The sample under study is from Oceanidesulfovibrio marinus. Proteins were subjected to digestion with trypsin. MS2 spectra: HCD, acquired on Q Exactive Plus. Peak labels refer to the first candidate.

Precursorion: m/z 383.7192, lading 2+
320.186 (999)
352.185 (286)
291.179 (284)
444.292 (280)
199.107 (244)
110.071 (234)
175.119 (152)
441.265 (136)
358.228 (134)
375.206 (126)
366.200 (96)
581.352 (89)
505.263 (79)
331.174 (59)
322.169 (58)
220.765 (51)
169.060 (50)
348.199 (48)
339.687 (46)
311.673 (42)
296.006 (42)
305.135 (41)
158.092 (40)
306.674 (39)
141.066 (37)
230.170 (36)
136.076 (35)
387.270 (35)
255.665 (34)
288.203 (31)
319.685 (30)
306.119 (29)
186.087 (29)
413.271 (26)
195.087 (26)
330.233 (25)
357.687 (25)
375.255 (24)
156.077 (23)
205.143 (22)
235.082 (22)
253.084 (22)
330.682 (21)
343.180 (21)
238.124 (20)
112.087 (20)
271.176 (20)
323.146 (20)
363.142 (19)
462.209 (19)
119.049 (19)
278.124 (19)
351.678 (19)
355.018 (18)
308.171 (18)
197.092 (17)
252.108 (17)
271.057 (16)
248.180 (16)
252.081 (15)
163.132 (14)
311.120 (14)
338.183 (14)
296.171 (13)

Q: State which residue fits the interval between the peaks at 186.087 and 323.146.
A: The match is histidine (H): gap 137.059, residue mass 137.059.

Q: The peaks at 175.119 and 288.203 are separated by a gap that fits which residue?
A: Observed difference: 113.084. Matching residue: leucine or isoleucine (L/I). Residue mass: 113.084.

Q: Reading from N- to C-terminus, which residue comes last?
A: R, that is, arginine.

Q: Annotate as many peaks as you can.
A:
y_1: 175.119
y_2: 288.203
y_3: 387.270
y_4: 444.292
y_5: 581.352
y_5^2+: 291.179
y_6^2+: 348.199
b_2: 186.087
b_3: 323.146
y_2-17: 271.176
y_6-17^2+: 339.687
b_2-17: 169.060
b_3-18: 305.135
b_3-17: 306.119
b_4-17: 363.142
b_5-17: 462.209
a_2: 158.092
prec-17^2+: 375.206
imm H: 110.071
imm R-17: 112.087

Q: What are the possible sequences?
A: ANHGVLR
Confidence in the match: very high, 99%

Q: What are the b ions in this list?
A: b2 and b3.